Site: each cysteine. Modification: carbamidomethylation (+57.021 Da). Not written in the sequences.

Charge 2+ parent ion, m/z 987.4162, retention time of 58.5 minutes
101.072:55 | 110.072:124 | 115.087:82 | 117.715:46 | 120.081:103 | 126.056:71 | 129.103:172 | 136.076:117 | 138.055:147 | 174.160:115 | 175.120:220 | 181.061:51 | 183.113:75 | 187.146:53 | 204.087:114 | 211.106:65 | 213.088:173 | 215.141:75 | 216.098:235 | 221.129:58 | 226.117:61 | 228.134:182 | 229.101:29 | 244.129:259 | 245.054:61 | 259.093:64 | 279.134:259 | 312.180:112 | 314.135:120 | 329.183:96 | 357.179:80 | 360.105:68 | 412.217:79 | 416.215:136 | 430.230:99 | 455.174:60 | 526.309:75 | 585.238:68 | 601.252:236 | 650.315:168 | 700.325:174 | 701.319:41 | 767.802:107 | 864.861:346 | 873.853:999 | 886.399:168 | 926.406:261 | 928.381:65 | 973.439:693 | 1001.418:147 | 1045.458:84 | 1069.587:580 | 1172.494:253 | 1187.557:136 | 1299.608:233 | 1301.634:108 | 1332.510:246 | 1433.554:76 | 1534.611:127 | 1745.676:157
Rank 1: INPDTTCGNDWVCEHR, 0.99
PTMs: only the fixed ones | Calculated mass: 1972.8156 Da | Precursor mass error: +1.1 ppm | Cleavages seen: 11 of 15
Peak annotations: 175.12 [y1], 312.18 [y2], 601.25 [y4], 700.33 [y5], 886.40 [y6], 1001.42 [y7], 1172.49 [y9], 1332.51 [y10], 1433.55 [y11], 1534.61 [y12], 767.80 [y12(2+)], 873.85 [y14(2+)], 228.13 [b2], 864.86 [y14-H2O(2+)], 211.11 [b2-NH3], 314.14 [PDT internal], 110.07 [imm(H)]

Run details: Source species: Homo sapiens. Sample conditions: material: saliva. The proteins were cleaved with trypsin. Measured on Q Exactive.